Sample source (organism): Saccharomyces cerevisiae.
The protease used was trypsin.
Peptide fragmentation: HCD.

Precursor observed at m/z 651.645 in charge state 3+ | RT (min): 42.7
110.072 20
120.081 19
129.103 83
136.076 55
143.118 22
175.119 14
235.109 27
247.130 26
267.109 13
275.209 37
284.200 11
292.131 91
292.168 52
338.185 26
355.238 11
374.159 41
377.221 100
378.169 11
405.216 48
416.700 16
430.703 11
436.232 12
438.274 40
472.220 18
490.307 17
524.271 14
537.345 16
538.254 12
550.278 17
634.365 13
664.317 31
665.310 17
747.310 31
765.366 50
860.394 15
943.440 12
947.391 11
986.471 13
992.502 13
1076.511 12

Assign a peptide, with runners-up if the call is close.
HEHLN[+0.9840]DITNLTNNFGGR [0.90]

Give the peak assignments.
imm. H = 110.072 | imm. F = 120.081 | y1+ = 175.119 | b2+ = 267.109 | b6++ = 374.159 | b7++ = 430.703 | y4+ = 436.232 | b8-H2O++ = 472.220 | b9++ = 538.254 | y5+ = 550.278 | y6+ = 664.317 | b6+ = 747.310 | y7+ = 765.366 | b7+ = 860.394 | b8-H2O+ = 943.440 | y9+ = 992.502 | y10-NH3+ = 1076.511

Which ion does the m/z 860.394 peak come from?
Identity of m/z 860.394: b7+ - the first 7 residues (HEHLNDI), charge 1+.

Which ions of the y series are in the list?
y1, y4, y5, y6, y7 and y9.

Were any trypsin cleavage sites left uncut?
Count: 0.

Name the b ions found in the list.
b2, b6, b7 and b9.